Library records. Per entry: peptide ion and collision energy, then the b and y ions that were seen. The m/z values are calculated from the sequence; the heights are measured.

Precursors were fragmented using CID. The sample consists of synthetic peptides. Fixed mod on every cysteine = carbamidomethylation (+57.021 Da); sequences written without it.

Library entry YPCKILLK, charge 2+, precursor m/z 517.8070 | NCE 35
147.113 | 8 (y1)
260.197 | 46 (y2)
261.123 | 52 (b2)
275.128 | 1 (b4++)
307.734 | 1 (y5++)
373.281 | 45 (y3)
387.749 | 221 (y6++)
388.212 | 221 (b6++)
421.154 | 43 (b3)
436.275 | 999 (y7++)
444.754 | 22 (b7++)
486.365 | 51 (y4)
549.249 | 22 (b4)
614.460 | 67 (y5)
662.333 | 27 (b5)
774.491 | 272 (y6)
775.417 | 199 (b6)
871.543 | 102 (y7)
888.501 | 234 (b7)

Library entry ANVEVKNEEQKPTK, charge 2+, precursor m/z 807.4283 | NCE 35
248.160 | 23 (y2)
285.156 | 94 (b3)
345.213 | 736 (y3)
378.206 | 3 (b7++)
414.198 | 247 (b4)
430.230 | 3 (y7++)
473.308 | 174 (y4)
487.251 | 11 (y8++)
507.249 | 3 (b9++)
513.267 | 238 (b5)
551.299 | 51 (y9++)
571.278 | 1 (b10++)
601.367 | 652 (y5)
635.325 | 17 (b11++)
641.362 | 54 (b6)
665.354 | 245 (y11++)
683.852 | 103 (b12++)
714.888 | 486 (y12++)
730.409 | 235 (y6)
734.376 | 112 (b13++)
755.405 | 125 (b7)
771.910 | 102 (y13++)
859.452 | 212 (y7)
884.447 | 177 (b8)
973.495 | 999 (y8)
1013.490 | 297 (b9)
1101.590 | 798 (y9)
1141.548 | 221 (b10)
1200.658 | 379 (y10)
1269.643 | 934 (b11)
1329.701 | 151 (y11)
1366.696 | 12 (b12)
1428.769 | 26 (y12)
1467.744 | 13 (b13)

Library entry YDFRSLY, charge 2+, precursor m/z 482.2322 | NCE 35
182.081 | 369 (y1)
279.098 | 294 (b2)
291.637 | 1 (b4++)
295.165 | 22 (y2)
335.153 | 3 (b5++)
343.187 | 4 (y5++)
391.695 | 128 (b6++)
400.701 | 2 (y6++)
426.166 | 23 (b3)
538.298 | 97 (y4)
582.267 | 76 (b4)
669.299 | 39 (b5)
685.367 | 756 (y5)
782.383 | 999 (b6)
800.394 | 170 (y6)

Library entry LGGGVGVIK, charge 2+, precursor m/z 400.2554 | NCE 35
147.113 | 57 (y1)
171.113 | 303 (b2)
228.134 | 36 (b3)
258.181 | 2 (y5++)
260.197 | 116 (y2)
285.156 | 24 (b4)
315.203 | 13 (y7++)
343.713 | 8 (y8++)
359.265 | 9 (y3)
384.224 | 104 (b5)
416.287 | 210 (y4)
441.246 | 6 (b6)
515.355 | 53 (y5)
540.314 | 64 (b7)
572.377 | 65 (y6)
629.398 | 999 (y7)
653.398 | 78 (b8)
686.420 | 914 (y8)

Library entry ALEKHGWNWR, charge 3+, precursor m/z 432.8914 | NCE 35
175.119 | 9 (y1)
181.103 | 1 (y2++)
185.128 | 82 (b2)
238.124 | 2 (y3++)
290.166 | 20 (b5++)
314.171 | 10 (b3)
318.677 | 9 (b6++)
331.164 | 6 (y4++)
359.675 | 34 (y5++)
361.198 | 32 (y2)
411.716 | 47 (b7++)
428.204 | 20 (y6++)
442.266 | 3 (b4)
468.738 | 5 (b8++)
475.241 | 127 (y3)
492.252 | 147 (y7++)
556.773 | 999 (y8++)
579.325 | 10 (b5)
613.315 | 118 (y9++)
636.346 | 6 (b6)
661.320 | 40 (y4)
718.342 | 107 (y5)
822.426 | 1 (b7)
855.401 | 76 (y6)
983.496 | 1 (y7)

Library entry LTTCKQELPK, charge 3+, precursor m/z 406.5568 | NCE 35
147.113 | 3 (y1)
179.128 | 1 (y3++)
215.139 | 84 (b2)
243.650 | 1 (y4++)
244.166 | 20 (y2)
302.660 | 5 (b5++)
307.679 | 8 (y5++)
316.187 | 1 (b3)
357.250 | 33 (y3)
366.689 | 8 (b6++)
371.727 | 10 (y6++)
431.210 | 9 (b7++)
451.742 | 44 (y7++)
476.217 | 3 (b4)
486.292 | 19 (y4)
487.752 | 11 (b8++)
502.266 | 999 (y8++)
536.279 | 13 (b9++)
552.790 | 413 (y9++)
604.312 | 7 (b5)
614.351 | 10 (y5)
732.371 | 1 (b6)
742.446 | 5 (y6)
861.413 | 4 (b7)
902.476 | 1 (y7)
974.498 | 1 (b8)

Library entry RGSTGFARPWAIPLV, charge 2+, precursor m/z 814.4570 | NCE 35
231.170 | 23 (y2)
301.162 | 24 (b3)
328.223 | 330 (y3)
339.172 | 5 (b7++)
402.210 | 46 (b4)
417.222 | 109 (b8++)
441.307 | 459 (y4)
459.231 | 31 (b5)
465.749 | 26 (b9++)
476.292 | 27 (y8++)
512.344 | 118 (y5)
558.789 | 115 (b10++)
594.307 | 662 (b11++)
606.299 | 97 (b6)
613.856 | 39 (y11++)
650.849 | 674 (b12++)
664.380 | 28 (y12++)
677.337 | 188 (b7)
698.424 | 115 (y6)
699.375 | 175 (b13++)
736.406 | 18 (y14++)
755.917 | 999 (b14++)
795.476 | 117 (y7)
833.438 | 235 (b8)
930.490 | 13 (b9)
951.577 | 46 (y8)
1022.615 | 97 (y9)
1116.570 | 28 (b10)
1169.683 | 65 (y10)
1187.607 | 36 (b11)
1226.704 | 120 (y11)
1300.691 | 47 (b12)
1327.752 | 39 (y12)
1397.744 | 14 (b13)
1414.784 | 79 (y13)
1471.806 | 316 (y14)
1510.828 | 2 (b14)